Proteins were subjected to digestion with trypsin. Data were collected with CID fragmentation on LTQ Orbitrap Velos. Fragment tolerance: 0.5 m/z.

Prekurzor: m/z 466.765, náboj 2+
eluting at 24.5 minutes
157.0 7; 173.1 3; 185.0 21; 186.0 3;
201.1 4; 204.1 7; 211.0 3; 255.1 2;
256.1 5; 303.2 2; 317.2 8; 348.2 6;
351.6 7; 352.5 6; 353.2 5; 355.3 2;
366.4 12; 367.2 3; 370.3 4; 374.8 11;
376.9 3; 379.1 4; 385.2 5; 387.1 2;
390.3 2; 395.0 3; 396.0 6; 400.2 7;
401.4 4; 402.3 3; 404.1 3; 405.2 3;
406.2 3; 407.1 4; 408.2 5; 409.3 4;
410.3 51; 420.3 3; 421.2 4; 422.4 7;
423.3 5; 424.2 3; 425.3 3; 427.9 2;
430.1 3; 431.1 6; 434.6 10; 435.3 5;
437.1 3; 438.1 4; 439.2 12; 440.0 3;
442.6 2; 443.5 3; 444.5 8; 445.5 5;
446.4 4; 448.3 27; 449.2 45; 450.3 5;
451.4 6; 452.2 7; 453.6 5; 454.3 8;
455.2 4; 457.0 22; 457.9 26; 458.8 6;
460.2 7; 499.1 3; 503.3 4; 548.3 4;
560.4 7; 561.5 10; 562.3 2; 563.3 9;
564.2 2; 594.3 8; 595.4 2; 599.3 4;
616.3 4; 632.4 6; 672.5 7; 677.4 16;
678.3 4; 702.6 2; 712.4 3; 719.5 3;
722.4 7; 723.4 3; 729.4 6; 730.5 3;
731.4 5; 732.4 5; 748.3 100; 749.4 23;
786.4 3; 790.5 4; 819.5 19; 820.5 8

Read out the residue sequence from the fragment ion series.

The precursor at m/z 466.765, charge 2+, has a neutral mass of 931.515 Da.

y ladder, read from the C-terminal end, beginning with water plus a proton (19.018):
y2 204.1: +185.1 = a gap that fits A + N, or G + K/Q (order open)
y3 317.2: +113.1 = L/I
y5 563.3: +246.1 = a gap that fits D + M, or F + V, or M(+15.99) + V (order open)
y6 677.4: +114.1 = N
y7 748.3: +70.9 = A
y8 819.5: +71.2 = A
Taking the last y ion from MH+ leaves 113.0 = L/I

Stepping through the b ions from the N-terminus, beginning from a proton (1.007):
b2 185.0: +184.0 = a gap that fits A + L/I, or P + S (order open)
b3 256.1: +71.1 = A
b4 370.3: +114.2 = N
b6 616.3: +246.0 = a gap that fits D + M, or F + V, or M(+15.99) + V (order open)
b7 729.4: +113.1 = L/I
b8 786.4: +57.0 = G
From the last b ion up to MH+ less water: 128.1 = K/Q

From these steps alone: LAAN[gap 246.0]LG(K/Q). L is written for L/I.

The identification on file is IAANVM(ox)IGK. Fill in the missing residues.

246.0 = VM(ox) (calculated 246.104)
Total: 931.516 Da calculated, 931.515 Da from the precursor.

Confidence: 99%
What each peak is:
mz,ion
748.3,y7
410.3,y8²⁺
457.9,p-H2O²⁺
749.4,y7 iso1
185.0,b2
819.5,y8
677.4,y6
374.8,y7²⁺
563.3,y5
317.2,y3
820.5,y8 iso1
204.1,y2
452.2,b5-NH3
729.4,b7
256.1,b3
731.4,y7-NH3
370.3,b4
599.3,b6-NH3
678.3,y6 iso1
616.3,b6
712.4,b7-NH3
730.5,b7 iso1
786.4,b8
564.2,y5 iso1